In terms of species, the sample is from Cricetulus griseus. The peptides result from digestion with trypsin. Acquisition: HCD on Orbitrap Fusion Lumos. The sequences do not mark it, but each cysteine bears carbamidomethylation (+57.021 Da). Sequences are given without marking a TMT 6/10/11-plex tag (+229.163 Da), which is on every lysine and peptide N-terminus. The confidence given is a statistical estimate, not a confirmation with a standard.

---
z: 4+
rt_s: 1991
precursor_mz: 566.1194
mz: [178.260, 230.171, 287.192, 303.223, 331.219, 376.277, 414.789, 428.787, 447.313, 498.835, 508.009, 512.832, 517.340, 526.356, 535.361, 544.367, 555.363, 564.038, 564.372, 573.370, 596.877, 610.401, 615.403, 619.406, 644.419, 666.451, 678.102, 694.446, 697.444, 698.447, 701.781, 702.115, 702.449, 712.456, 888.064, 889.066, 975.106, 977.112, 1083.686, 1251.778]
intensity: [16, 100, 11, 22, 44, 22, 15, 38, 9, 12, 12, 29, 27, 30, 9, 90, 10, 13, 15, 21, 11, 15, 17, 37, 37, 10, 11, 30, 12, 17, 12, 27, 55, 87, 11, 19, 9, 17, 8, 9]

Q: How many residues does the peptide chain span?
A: Length: 14 residues.

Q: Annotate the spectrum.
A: 376.277 is y1 +K; 447.313 is y2 +A; 544.367 is y3 +P; 615.403 is y4 +A; 712.456 is y5 +P; 535.361 is y6 2+ +K; 619.406 is y8 2+ +PA; 644.419 is y13 3+; 331.219 is b1 +T; 428.787 is b4 2+ +PAK; 512.832 is b6 2+ +PA; 596.877 is b8 2+ +PA; 517.340 is b9 3+ +K; 573.370 is b11 3+ +PA; 526.356 is y3-H2O; 303.223 is a1; 694.446 is internal-PAKPA; 230.171 is cleaved tag

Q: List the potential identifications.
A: TPAKPAPAKPAPAK
Confidence: 0.99
Close rivals: none

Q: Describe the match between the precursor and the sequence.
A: Theoretical m/z = 566.1183, thus error = +1.9 ppm.

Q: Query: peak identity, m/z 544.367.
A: The m/z 544.367 peak is y3, meaning the last 3 residues (PAK), charge 1+.

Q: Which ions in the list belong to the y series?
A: y1, y2, y3, y4, y5, y6, y8 and y13.